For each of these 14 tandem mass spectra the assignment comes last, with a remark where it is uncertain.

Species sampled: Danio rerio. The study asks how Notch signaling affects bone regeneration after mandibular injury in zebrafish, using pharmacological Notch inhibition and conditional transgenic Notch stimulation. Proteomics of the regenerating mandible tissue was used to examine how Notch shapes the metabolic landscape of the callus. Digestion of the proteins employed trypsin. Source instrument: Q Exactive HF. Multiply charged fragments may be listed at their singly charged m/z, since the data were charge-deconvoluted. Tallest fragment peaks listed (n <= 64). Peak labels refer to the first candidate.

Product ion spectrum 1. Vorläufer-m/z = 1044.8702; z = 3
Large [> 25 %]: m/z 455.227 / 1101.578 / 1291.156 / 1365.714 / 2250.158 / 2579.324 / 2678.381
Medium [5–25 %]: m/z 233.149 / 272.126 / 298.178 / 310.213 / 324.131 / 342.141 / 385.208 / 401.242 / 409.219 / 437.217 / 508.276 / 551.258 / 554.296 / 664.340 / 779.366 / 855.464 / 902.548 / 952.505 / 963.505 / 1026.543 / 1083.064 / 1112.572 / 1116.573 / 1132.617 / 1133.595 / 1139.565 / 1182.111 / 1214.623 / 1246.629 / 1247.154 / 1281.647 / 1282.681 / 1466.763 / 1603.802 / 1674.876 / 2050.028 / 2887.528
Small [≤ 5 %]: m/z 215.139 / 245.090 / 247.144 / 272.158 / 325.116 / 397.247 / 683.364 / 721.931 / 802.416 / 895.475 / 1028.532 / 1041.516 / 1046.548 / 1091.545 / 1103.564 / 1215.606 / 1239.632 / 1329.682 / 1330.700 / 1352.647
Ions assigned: 855.464 = y7, 1041.516 = y9, 1112.572 = y10, 1365.714 = y13, 683.364 = y13(2+), 1466.763 = y14, 1603.802 = y15, 802.416 = y15(2+), 1674.876 = y16, 2050.028 = y19, 2250.158 = y21, 1182.111 = y22(2+), 1246.629 = y23(2+), 2579.324 = y24, 2678.381 = y25, 245.090 = b2, 342.141 = b3, 455.227 = b4, 554.296 = b5, 1046.548 = b20(2+), 1139.565 = b22(2+), 1239.632 = b24(2+), 1116.573 = y21-18(2+), 1281.647 = y24-17(2+), 1330.700 = y25-18(2+), 324.131 = b3-18, 325.116 = b3-17, 437.217 = b4-18, 298.178 = int. SPL, 310.213 = int. PLV, 397.247 = int. SPLV
Peptide call: (+43.01)-NSPLVSELSLFDIAHTPGVAADLSHIETR
How sure: more likely than not

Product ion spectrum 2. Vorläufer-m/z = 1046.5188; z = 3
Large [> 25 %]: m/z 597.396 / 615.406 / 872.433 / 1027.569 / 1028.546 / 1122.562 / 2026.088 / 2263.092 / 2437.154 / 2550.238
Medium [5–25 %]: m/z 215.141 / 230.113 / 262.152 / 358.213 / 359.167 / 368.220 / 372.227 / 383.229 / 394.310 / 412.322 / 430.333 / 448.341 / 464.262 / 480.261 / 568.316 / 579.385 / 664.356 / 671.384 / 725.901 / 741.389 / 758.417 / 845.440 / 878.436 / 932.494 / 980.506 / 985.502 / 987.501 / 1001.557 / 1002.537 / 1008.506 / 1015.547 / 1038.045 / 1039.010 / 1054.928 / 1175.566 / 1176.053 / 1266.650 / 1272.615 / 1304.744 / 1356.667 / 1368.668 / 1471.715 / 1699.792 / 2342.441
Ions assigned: 464.262 = y4, 872.433 = y8, 985.502 = y9, 1122.562 = y10, 1356.667 = y12, 1471.715 = y13, 1699.792 = y15, 1039.010 = y18(2+), 2263.092 = y20, 1175.566 = y21(2+), 2437.154 = y22, 2550.238 = y23, 1368.668 = y25(2+), 568.316 = b7-18, 230.113 = int. TGA
Peptide call: GLTGASVLSSSVFTELDDYAHLGHVDAAFR via the M+2 peak
How sure: highly likely
Share of listed intensity explained: 37%
Source protein: Hemopexin (hpxb, A0A8M2BKS1)

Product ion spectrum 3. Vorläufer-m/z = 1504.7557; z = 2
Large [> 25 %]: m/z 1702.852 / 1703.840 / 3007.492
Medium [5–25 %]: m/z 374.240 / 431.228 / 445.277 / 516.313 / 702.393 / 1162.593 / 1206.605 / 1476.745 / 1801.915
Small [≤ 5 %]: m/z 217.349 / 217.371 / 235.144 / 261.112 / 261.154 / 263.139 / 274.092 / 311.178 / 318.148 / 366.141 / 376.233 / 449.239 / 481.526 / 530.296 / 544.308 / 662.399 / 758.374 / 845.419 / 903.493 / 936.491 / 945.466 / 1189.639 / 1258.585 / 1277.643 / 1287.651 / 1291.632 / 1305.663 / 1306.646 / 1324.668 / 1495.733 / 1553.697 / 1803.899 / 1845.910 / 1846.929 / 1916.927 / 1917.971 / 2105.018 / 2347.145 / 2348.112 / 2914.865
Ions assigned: 261.154 = y3, 374.240 = y4, 445.277 = y5, 516.313 = y6, 702.393 = y7, 936.491 = y9, 1162.593 = y11, 1291.632 = y12, 1476.745 = y14, 1702.852 = y16, 1801.915 = y17, 1916.927 = y18, 2105.018 = y20, 2347.145 = y23, 263.139 = b2, 449.239 = b4, 903.493 = b9, 1206.605 = b12, 1305.663 = b13, 1845.910 = b18, 431.228 = b4-18, 530.296 = b5-18, 1287.651 = b13-18, 235.144 = a2, 1495.733 = prec-17(2+), 3007.492 = prec, 1846.929 = b18 iso1
Peptide call: YVVSVLGGQSTDVPEGKEPESFWAALGGK via the M+1 peak
How sure: almost certain
Share of listed intensity explained: 73%
Source protein: Macrophage-capping protein (scinlb, A5PMZ3)

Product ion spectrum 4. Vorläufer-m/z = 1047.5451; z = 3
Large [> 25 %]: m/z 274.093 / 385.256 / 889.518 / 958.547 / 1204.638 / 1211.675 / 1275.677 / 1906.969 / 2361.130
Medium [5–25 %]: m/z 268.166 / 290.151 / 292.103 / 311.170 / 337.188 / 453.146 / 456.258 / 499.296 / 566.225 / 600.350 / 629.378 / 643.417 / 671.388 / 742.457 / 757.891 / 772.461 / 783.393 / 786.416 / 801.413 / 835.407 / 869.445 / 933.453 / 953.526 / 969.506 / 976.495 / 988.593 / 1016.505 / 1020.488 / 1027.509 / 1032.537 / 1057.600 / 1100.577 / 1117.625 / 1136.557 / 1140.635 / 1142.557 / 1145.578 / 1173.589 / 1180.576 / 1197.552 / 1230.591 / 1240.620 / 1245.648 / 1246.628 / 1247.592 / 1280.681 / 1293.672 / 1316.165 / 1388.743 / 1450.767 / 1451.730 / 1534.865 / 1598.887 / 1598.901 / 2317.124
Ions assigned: 629.378 = y5, 742.457 = y6, 889.518 = y7, 988.593 = y8, 1117.625 = y9, 1280.681 = y10, 1906.969 = y16, 1027.509 = y17(2+)
Peptide call: GLQFIQSTLPFPGSQEQYEVFIQNLVR via the M+2 peak
How sure: more likely than not
Other possibilities: GLQFIQ(+0.98)STLPFPGSQEQYEVFIQNLVR via the M+1 peak - less likely; GLQ(+0.98)FIQSTLPFPGSQEQYEVFIQNLVR via the M+1 peak - less likely
The extra dalton could be deamidation or an isotope peak.
Source protein: Zinc finger CCCH domain-containing protein 7A isoform X1 (zc3h7a, A0AC58IK60)

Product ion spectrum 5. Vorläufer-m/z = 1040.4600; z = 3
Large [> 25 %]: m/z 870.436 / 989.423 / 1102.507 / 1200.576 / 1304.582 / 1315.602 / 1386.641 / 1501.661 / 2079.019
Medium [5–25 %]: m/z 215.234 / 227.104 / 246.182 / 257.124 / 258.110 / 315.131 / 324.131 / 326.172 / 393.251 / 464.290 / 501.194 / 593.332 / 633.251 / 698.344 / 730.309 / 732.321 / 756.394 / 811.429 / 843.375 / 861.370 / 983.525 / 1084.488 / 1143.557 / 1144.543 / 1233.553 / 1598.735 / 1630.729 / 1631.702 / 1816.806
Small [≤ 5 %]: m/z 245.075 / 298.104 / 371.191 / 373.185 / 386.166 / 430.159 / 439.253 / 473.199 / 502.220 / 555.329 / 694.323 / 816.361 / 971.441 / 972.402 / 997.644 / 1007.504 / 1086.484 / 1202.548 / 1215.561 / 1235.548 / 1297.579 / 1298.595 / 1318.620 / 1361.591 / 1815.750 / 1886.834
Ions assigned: 246.182 = y2, 393.251 = y3, 464.290 = y4, 593.332 = y5, 756.394 = y6, 870.436 = y7, 983.525 = y8, 1143.557 = y9, 1200.576 = y10, 1315.602 = y11, 1386.641 = y12, 1501.661 = y13, 1630.729 = y14, 1886.834 = y17, 633.251 = b5, 732.321 = b6, 861.370 = b7, 989.423 = b8, 1102.507 = b9, 1233.553 = b10, 1304.582 = b11, 1361.591 = b12, 1297.579 = y11-18, 1298.595 = y11-17, 1235.548 = y22-17(2+), 972.402 = b8-17, 1084.488 = b9-18, 1215.561 = b10-18, 257.124 = int. AGQ, 258.110 = int. EQ, 315.131 = int. GQE, 371.191 = int. EQL, 386.166 = int. AGQE, 430.159 = int. GQED
Peptide call: MKEDEVEQLMAGQEDAN(+0.98)GC(+57.02)INYEAFVK
How sure: almost certain
Error: +0.4 ppm
Share of listed intensity explained: 74%
Source protein: Atrial myosin light chain (myl13, Q7ZUB0)

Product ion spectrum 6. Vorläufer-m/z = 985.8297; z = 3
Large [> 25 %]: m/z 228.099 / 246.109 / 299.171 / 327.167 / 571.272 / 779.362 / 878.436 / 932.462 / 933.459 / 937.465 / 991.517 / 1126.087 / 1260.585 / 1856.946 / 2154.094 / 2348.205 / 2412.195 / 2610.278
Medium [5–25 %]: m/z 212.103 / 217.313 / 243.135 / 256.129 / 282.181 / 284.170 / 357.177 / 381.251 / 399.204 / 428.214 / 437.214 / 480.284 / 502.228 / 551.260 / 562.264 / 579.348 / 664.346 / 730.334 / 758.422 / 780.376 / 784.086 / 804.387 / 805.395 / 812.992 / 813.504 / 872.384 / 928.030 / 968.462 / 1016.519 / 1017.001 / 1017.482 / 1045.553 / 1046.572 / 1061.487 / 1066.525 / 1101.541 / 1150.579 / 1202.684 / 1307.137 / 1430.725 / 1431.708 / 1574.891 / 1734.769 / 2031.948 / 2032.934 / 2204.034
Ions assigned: 284.170 = y2, 399.204 = y3, 562.264 = y4, 804.387 = y6, 1061.487 = y8, 1260.585 = y10, 2031.948 = y18, 1101.541 = y20(2+), 2412.195 = y22, 2610.278 = y24, 246.109 = b3, 228.099 = b3-18, 327.167 = b4-18, 282.181 = int. PLA, 299.171 = int. GLGA, 381.251 = int. PLAV, 480.284 = int. PTPLA, 579.348 = int. PTPLAV, 805.395 = y6 iso1
Peptide call: SGTVPTPLAVGLGAAC(+57.02)EIAQQELEYDHK via the M+1 peak
How sure: highly likely
Share of listed intensity explained: 38%
Source protein: Cysteine desulfurase (nfs1, Q1LYQ9)

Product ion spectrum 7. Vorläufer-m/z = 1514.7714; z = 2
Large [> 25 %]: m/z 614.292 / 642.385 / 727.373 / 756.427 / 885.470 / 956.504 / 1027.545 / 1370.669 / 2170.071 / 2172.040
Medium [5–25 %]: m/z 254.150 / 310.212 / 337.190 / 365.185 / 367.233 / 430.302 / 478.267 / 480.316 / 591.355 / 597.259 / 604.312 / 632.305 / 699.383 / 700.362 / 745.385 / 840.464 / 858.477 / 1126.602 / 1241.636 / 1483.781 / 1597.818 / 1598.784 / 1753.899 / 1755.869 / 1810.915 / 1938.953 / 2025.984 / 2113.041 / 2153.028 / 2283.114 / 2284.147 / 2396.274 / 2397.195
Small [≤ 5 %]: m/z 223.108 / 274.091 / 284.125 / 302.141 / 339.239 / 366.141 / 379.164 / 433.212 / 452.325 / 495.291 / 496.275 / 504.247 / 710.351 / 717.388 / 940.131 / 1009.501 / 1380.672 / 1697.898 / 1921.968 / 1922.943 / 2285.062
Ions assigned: 430.302 = y4, 642.385 = y6, 756.427 = y7, 885.470 = y8, 956.504 = y9, 1027.545 = y10, 1126.602 = y11, 1241.636 = y12, 1370.669 = y13, 1483.781 = y14, 1597.818 = y15, 1753.899 = y17, 1810.915 = y18, 1938.953 = y19, 2025.984 = y20, 2113.041 = y21, 2170.071 = y22, 2283.114 = y23, 2396.274 = y24, 379.164 = b3, 632.305 = b6, 745.385 = b7, 858.477 = b8, 1921.968 = y19-17, 2153.028 = y22-17, 614.292 = b6-18, 727.373 = b7-18, 840.464 = b8-18, 223.108 = a2, 604.312 = a6, 254.150 = int. GPV, 284.125 = int. PDA, 310.212 = int. PVL, 367.233 = int. GPVL, 480.316 = int. PVLIG, 496.275 = int. PDAIV
Peptide call: SYQGPVLIGSSQGGVNIEDVAAENPDAIVK via the M+1 peak
How sure: almost certain
Share of listed intensity explained: 79%
Source protein: Succinate--CoA ligase [ADP-forming] subunit beta, mitochondrial (sucla2, Q6PBI0)

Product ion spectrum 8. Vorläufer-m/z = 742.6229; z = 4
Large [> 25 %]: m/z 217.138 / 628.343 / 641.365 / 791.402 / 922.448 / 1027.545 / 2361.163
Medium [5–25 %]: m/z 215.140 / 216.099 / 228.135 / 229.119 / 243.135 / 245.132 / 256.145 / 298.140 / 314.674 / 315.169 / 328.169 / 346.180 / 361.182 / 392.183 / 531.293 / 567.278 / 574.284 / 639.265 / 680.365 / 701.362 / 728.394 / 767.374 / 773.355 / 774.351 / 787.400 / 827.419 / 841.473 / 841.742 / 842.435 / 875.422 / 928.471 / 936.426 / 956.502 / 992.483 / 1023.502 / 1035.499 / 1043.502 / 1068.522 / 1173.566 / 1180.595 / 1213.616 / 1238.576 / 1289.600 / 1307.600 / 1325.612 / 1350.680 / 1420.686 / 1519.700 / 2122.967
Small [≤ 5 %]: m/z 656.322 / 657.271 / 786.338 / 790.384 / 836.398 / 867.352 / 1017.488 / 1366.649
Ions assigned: 641.365 = y7, 728.394 = y8, 841.473 = y9, 956.502 = y10, 1027.545 = y11, 1213.616 = y12, 1350.680 = y13, 1017.488 = y18(2+), 1180.595 = y21(2+), 787.400 = y21(3+), 841.742 = y22(3+), 245.132 = b2, 346.180 = b3, 1420.686 = y14-17, 328.169 = b3-18, 1366.649 = b11-17, 217.138 = a2
Peptide call: MLTVYPQTK(+57.02)TYFSHWADLSPGSGPVK
How sure: less likely

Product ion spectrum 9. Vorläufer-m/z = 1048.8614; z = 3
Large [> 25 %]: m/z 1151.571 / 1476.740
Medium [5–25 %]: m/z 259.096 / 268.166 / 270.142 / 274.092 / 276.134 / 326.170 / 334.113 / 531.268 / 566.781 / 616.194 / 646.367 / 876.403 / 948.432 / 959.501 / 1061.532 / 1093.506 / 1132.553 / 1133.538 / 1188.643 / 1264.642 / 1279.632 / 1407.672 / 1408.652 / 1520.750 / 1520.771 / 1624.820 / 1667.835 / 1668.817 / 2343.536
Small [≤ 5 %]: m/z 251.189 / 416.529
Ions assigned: 1151.571 = y10, 1264.642 = y11, 1476.740 = y13, 948.432 = b7, 1061.532 = b8, 531.268 = b8(2+), 1132.553 = b9, 566.781 = b9(2+), 1279.632 = b10, 1407.672 = b11, 1520.771 = b12, 1667.835 = b13, 276.134 = int. FQ, 326.170 = int. PDI
Peptide call: RDFQLC(+57.02)QIAFQLFPDIPEAVTC(+57.02)AYLK via the M+1 peak
How sure: highly likely
Share of listed intensity explained: 67%
Source protein: Nucleolar protein 11-like (nol11, Q4V9P9)

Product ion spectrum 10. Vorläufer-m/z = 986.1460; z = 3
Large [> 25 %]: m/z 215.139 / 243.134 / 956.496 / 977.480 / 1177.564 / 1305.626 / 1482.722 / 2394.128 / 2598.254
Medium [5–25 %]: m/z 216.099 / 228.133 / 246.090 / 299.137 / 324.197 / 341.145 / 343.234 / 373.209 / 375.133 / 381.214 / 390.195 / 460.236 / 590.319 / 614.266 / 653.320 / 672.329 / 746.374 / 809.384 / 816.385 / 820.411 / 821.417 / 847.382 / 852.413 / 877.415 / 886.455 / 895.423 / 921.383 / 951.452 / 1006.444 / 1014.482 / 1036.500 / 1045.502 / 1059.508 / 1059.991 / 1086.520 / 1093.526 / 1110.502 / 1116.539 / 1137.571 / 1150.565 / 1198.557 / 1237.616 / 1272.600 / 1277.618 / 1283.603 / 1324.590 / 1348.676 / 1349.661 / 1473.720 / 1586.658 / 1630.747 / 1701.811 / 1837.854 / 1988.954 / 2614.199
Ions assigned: 343.234 = y3, 956.496 = y8, 1630.747 = y14, 1701.811 = y15, 951.452 = y17(2+), 1988.954 = y18, 1059.508 = y19(2+), 2394.128 = y21, 2614.199 = y23, 243.134 = b2, 324.197 = b3-18, 381.214 = b4-18, 820.411 = b7-18, 1036.500 = b9-18, 215.139 = a2, 216.099 = int. AGS, 821.417 = b7-18 iso1
Peptide call: ELVGYYIESSIAGSNTWEPC(+57.02)NNKPVK via the M+1 peak
How sure: highly likely
Share of listed intensity explained: 38%
Source protein: Myomesin-1 (myom1b, A0A8M6Z7G3)

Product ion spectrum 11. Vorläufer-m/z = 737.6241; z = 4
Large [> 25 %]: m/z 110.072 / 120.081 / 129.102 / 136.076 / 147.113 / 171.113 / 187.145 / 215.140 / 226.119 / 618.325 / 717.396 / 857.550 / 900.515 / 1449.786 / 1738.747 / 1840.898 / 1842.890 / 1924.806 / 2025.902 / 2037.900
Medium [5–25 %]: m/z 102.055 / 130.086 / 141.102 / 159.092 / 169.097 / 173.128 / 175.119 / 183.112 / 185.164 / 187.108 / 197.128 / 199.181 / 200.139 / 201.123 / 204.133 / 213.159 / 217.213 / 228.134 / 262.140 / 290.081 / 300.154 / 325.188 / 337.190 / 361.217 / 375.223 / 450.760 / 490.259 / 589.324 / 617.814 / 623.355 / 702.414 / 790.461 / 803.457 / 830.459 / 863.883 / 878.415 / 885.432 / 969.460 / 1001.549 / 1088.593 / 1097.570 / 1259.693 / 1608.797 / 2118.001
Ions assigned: 147.113 = y1, 262.140 = y2, 375.223 = y3, 618.325 = y5, 717.396 = y6, 885.432 = b8, 1097.570 = b10, 617.814 = b11(2+), 1840.898 = b17, 2118.001 = b19, 129.102 = y1-18, 130.086 = y1-17, 226.119 = b2-17, 1608.797 = b15-18, 102.055 = imm E, 110.072 = imm H, 120.081 = imm F, 136.076 = imm Y, 159.092 = imm W
Peptide call: GK(+57.02)AEAHFSLVHYAGTVDYNIVGWLDK
How sure: less likely
Other possibilities: GKAEAH(+57.02)FSLVHYAGTVDYNIVGWLDK - less likely
Localization is not certain.

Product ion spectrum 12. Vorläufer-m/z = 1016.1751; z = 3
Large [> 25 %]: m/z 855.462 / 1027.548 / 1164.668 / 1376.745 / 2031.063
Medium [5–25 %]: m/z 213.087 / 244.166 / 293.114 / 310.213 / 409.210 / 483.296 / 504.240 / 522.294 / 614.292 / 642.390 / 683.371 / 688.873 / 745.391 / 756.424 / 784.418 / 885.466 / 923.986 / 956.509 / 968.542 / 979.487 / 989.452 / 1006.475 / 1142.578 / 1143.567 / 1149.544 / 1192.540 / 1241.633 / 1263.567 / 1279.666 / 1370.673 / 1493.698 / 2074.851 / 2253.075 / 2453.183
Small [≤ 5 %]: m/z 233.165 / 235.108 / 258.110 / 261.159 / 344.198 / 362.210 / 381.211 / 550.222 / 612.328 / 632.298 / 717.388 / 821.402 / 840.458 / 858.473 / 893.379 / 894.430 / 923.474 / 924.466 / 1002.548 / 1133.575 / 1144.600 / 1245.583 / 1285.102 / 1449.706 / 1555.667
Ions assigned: 244.166 = y2, 483.296 = y5, 612.328 = y6, 683.371 = y7, 784.418 = y8, 855.462 = y9, 968.542 = y10, 1164.668 = y12, 1279.666 = y13, 1376.745 = y14, 688.873 = y14(2+), 893.379 = b8, 1006.475 = b9, 1192.540 = b11, 1263.567 = b12, 1555.667 = b14, 1241.633 = y24-18(2+), 989.452 = b9-17, 213.087 = int. PD, 235.108 = int. AY, 258.110 = int. GEA, 293.114 = int. YE, 310.213 = int. PVI, 409.210 = int. PDPV, 522.294 = int. PDPVI
Peptide call: VMAENQYGIGEAYEIPDPVIATAEPAAPK via the M+2 peak
How sure: almost certain
Share of listed intensity explained: 54%
Source protein: Titin isoform X1 (ttn.1, A0AC58GHJ4)

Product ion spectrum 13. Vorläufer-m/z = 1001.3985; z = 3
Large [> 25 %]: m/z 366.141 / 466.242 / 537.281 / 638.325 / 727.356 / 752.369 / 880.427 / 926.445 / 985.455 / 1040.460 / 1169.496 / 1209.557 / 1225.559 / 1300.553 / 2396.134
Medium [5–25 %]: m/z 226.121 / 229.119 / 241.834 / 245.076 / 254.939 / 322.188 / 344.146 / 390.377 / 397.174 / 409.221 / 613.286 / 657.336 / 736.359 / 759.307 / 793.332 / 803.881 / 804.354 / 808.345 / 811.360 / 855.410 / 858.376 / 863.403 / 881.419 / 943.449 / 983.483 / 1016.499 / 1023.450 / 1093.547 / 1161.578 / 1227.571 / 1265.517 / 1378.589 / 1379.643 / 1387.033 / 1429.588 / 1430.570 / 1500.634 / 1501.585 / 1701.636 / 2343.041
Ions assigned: 322.188 = y2, 409.221 = y3, 466.242 = y4, 537.281 = y5, 638.325 = y6, 752.369 = y7, 880.427 = y8, 1040.460 = y9, 1169.496 = y10, 1300.553 = y11, 1429.588 = y12, 1500.634 = y13, 1387.033 = y24(2+), 229.119 = b2, 344.146 = b3, 1501.585 = b13, 1701.636 = b15, 863.403 = y8-17, 245.076 = int. DE
Peptide call: DIDEC(+57.02)DLGTHNC(+57.02)AAEMEC(+57.02)QNTAGSFR via the M+1 peak
How sure: almost certain
Share of listed intensity explained: 51%
Source protein: Fibulin-1 (fbln1, O42182)

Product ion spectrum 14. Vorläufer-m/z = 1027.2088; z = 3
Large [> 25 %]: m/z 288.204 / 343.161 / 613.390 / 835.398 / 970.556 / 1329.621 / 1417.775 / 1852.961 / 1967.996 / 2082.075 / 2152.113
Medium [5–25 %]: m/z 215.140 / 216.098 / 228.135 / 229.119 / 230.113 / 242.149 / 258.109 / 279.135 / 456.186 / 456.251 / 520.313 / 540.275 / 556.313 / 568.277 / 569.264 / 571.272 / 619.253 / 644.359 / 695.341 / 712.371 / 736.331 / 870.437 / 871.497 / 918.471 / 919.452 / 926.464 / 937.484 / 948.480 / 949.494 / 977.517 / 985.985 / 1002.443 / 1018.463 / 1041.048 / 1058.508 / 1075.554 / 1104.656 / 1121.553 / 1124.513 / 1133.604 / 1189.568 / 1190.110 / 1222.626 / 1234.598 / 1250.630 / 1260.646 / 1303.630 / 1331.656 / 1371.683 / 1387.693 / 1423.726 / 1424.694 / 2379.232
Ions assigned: -
Peptide call: no reliable match